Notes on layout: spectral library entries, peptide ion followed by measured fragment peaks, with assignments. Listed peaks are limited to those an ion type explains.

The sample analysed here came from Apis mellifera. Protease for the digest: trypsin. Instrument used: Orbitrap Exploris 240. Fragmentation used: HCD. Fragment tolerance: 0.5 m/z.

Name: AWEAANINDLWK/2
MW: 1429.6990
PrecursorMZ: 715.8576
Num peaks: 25
129.2 10 y1-H2O
130.1 25 y1-NH3
147.2 15 y1
159.2 38 immonium W
230.2 82 a2
258.2 100 b2
315.2 9 y2-H2O
316.2 15 y2-NH3
333.3 27 y2
369.2 7 b3-H2O
387.2 25 b3
428.2 7 y3-H2O
446.3 12 y3
458.3 12 b4
561.3 13 y4
675.4 21 y5
676.3 7 y5+i
788.5 11 y6
902.5 15 y7
973.6 17 y8
974.6 8 y8+i
1044.6 20 y9
1045.6 11 y9+i
1173.7 17 y10
1174.7 11 y10+i
ID confidence: 0.99

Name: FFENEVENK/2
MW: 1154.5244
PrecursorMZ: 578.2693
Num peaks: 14
129.1 49 y1-H2O
147.2 24 y1
244.1 39 y2-NH3
261.2 54 y2
267.2 100 a2
277.2 14 b2-H2O
295.3 20 b2
372.2 24 y3-H2O
373.2 38 y3-NH3
374.2 12 y3-NH3+i
390.2 27 y3
489.3 20 y4
732.3 11 y6
861.4 12 y7
ID confidence: 0.99